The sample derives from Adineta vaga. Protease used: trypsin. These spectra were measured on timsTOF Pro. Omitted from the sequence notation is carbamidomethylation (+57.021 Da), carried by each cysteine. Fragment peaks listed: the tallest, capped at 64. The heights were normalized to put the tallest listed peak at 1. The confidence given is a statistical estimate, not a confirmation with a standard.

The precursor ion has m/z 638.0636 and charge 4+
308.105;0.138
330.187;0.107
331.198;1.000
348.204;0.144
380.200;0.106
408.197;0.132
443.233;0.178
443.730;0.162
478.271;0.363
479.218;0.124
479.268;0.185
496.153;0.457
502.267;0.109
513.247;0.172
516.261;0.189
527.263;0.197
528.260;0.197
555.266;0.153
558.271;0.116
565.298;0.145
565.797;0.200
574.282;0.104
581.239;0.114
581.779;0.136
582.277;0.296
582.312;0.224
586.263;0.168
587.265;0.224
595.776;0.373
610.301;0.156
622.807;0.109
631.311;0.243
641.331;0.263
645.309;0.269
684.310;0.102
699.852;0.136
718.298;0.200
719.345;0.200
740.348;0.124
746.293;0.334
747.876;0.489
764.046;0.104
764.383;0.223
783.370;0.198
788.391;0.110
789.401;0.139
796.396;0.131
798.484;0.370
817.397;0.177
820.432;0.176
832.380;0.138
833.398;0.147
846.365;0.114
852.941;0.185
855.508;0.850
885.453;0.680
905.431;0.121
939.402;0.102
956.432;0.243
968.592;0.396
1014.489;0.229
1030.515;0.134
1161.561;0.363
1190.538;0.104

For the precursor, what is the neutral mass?
2548.225 Da, where the mass equals 4 times (m/z − 1.00728).

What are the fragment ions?
| m/z | ion |
|---|---|
| 331.20 | y3 +PSK |
| 478.27 | y4 +F |
| 641.33 | y5 +Y |
| 788.39 | y6 +F |
| 885.45 | y7 +P |
| 443.23 | y7++ |
| 1014.49 | y8 +E |
| 1161.56 | y9 +F |
| 747.88 | y12++ +PHV |
| 852.94 | y14++ +PI |
| 764.05 | y19+++ |
| 817.40 | y20+++ +C |
| 528.26 | b9++ |
| 645.31 | b11++ +PH |
| 740.35 | b18+++ |
| 348.20 | internal IHP |
| 496.15 | internal CGYD |
| 513.25 | internal HVFE |
| 610.30 | internal PHVFE |
| 764.38 | y19+++ 13C |

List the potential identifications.
VCGYDIHPIPHVFEPFYFPSK
Match confidence: 0.99

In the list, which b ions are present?
b9, b11 and b18.

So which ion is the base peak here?
The peak at m/z 331.198 is assigned to y3, which represents the last 3 residues (PSK), charge 1+.

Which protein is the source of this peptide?
2-oxoisovalerate dehydrogenase subunit beta, mitochondrial (XAT740_LOCUS28913, A0A815DSF2, Adineta ricciae), residues 833 to 853; number of other genes with the same peptide: 4.

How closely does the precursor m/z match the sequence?
The computed m/z is 638.0635; the error is therefore +0.1 ppm.